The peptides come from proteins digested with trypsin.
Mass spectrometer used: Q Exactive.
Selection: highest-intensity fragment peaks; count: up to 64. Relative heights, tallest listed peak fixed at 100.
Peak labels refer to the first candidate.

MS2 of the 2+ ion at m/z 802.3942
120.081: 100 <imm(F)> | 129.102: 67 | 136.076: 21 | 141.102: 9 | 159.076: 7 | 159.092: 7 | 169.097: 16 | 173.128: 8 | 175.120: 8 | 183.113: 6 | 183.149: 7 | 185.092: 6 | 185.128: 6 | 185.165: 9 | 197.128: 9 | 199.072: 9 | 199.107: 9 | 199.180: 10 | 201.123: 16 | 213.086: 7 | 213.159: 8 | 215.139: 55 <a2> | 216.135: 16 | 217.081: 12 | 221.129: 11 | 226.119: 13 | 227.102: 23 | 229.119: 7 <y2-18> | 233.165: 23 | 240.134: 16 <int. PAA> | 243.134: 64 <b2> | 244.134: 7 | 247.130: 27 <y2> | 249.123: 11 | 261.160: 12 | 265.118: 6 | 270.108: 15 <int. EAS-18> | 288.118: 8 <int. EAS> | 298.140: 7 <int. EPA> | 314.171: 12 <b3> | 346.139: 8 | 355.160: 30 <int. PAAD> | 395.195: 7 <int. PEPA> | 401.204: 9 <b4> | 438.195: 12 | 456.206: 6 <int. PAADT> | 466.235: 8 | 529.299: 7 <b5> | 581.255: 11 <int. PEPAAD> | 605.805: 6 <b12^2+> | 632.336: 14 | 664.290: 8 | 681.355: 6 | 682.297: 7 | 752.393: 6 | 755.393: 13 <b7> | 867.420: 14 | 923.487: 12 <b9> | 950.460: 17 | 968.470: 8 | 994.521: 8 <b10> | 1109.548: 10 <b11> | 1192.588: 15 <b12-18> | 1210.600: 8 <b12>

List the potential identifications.
  LEASKPEPAADTFLD (confidence 0.99)

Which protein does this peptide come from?
60S ribosomal protein (AA0117_g3753, A0A177DWF9, Alternaria alternata), residues 352 to 366.